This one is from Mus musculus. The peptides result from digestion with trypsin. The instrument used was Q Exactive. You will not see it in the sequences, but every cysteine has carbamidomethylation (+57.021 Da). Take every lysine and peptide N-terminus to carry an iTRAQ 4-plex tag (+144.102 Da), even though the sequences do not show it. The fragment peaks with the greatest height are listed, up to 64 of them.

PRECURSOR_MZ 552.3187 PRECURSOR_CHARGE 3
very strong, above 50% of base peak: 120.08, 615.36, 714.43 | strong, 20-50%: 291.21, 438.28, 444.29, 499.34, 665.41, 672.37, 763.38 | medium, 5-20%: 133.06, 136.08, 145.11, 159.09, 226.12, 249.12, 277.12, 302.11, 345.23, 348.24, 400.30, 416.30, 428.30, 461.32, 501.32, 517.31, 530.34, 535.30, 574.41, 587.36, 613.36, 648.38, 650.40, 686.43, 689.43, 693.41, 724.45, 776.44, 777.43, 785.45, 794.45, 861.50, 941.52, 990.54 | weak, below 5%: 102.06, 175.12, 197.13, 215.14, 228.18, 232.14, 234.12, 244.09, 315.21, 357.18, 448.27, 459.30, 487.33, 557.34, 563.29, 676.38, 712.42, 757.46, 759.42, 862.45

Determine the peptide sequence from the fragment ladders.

Taking the precursor at m/z 552.3187 with its charge of 3+, we get a neutral mass of 1653.934 Da.

y series | from C-terminus | start H2O + H+ (19.018):
y1 291.21: +272.19 = K(+144.10)
y2 438.28: +147.07 = F
y4 665.41: +227.13 = a gap that may be A + R, or L/I + N, or Q + V (this step gives no order)
y5 794.45: +129.04 = E
y6 941.52: +147.07 = F
From the final y ion to the whole peptide (MH+): 713.42 = an unassigned stretch

b series read N-terminus first; origin at a proton (1.007):
b1 232.14: +231.13 = S with the terminal +144.10
b2 345.23: +113.09 = L/I
b3 444.29: +99.06 = V
b4 501.32: +57.03 = G
b5 615.36: +114.04 = N
b6 714.43: +99.07 = V
b7 861.50: +147.07 = F
b8 990.54: +129.04 = E

Together the steps give SLVGNVFE<227.13>FK, with each open stretch written as its mass. L is written for L/I.

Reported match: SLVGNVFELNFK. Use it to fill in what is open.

- LN: calculated 227.127, observed 227.13
Peptide mass: 1653.933 Da (calculated).

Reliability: 0.99
Fragment annotation:
615.36,b5
120.08,imm. F
714.43,b6
291.21,y1
438.28,y2
665.41,y4
444.29,b3
794.45,y5
535.30,y3-NH3
501.32,b4
345.23,b2
277.12,int FE
686.43,a6
990.54,b8
861.50,b7
587.36,a5
776.44,y5-H2O
416.30,a3
941.52,y6
777.43,y5-NH3
145.11,cleaved tag
249.12,int FE-CO
648.38,y4-NH3
232.14,b1
102.06,imm. E
357.18,int ELN